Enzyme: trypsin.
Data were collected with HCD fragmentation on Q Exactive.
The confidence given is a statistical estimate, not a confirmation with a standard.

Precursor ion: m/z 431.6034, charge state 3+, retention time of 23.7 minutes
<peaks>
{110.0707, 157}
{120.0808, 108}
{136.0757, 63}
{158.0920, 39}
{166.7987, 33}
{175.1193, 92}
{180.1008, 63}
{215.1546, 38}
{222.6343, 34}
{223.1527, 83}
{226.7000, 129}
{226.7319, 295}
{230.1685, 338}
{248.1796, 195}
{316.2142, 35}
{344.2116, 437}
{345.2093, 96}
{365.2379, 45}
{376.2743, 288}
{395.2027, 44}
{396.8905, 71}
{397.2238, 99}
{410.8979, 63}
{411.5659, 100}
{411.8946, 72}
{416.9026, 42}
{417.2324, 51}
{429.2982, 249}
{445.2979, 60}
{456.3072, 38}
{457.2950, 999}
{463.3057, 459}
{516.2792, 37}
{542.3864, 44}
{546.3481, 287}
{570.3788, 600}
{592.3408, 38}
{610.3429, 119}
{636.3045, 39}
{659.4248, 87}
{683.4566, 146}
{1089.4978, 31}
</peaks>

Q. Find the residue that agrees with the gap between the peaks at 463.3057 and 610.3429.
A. The residue matching the gap of 147.0372 is methionine (M) with oxidation, residue mass 147.0354.

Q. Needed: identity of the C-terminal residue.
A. Residue: lysine (K).

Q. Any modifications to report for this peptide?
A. Yes, the peptide bears a TMT 6/10/11-plex tag on the N-terminus, oxidation on M5 and a TMT 6/10/11-plex tag on K7.

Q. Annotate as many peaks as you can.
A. y1 +K(tmt) at 376.2743 | y2 +S at 463.3057 | y3 +M(ox) at 610.3429 | b1 +(tmt)-N at 344.2116 | b2 +I at 457.2950 | b3 +L at 570.3788 | b4 +L at 683.4566 | y2-H2O at 445.2979 | y2-H2O^2 at 223.1527 | y3-CH4SO at 546.3481 | y4-CH4SO at 659.4248 | a1 at 316.2142 | a2 at 429.2982 | a3 at 542.3864 | whole tag at 230.1685 | b1+i at 345.2093

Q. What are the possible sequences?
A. (tmt)-NILLM(ox)SK(tmt) - very strong, 99%

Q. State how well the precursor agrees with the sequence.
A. Error -4.3 ppm vs. calculated m/z 431.6053.

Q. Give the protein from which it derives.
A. Pyruvate kinase (AXX17_At5g55530, A0A178UH02), residues 222 to 228.

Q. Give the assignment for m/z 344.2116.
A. The peak at m/z 344.2116 belongs to b1, i.e. the first residue (N), charge 1+.

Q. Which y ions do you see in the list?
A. y1, y2 and y3.